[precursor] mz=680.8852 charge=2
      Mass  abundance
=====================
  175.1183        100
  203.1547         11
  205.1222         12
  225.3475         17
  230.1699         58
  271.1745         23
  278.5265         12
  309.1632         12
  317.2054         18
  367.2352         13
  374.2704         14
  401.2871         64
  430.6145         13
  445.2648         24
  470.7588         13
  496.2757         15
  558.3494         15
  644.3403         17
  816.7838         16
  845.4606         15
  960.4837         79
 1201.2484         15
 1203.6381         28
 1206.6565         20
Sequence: [TMT6plex]-SQISAEDLLR, very strong
Modified residues: a TMT 6/10/11-plex tag on the N-terminus; Calculated mass: 1359.7561 Da; Share of listed intensity explained: 63%; From protein: Ephrin type-B receptor 4 (EPHB4, P54760); Location: 940-949; Protein's organism: Homo sapiens; Termini: one end was not made by the enzyme
Identified fragments:
175.12  y1
401.29  y3
317.21  b1
445.26  b2
558.35  b3
845.46  b6
960.48  b7
271.17  y2-NH3
230.17  tag ion

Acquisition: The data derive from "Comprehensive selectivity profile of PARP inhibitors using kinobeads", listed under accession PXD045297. Species of origin: Homo sapiens. The sample: material: lysate mix of HEK293, K-562, HepG2 cells and placenta; method: kinobeads pull-down, TMT labelled. The digest was prepared with trypsin.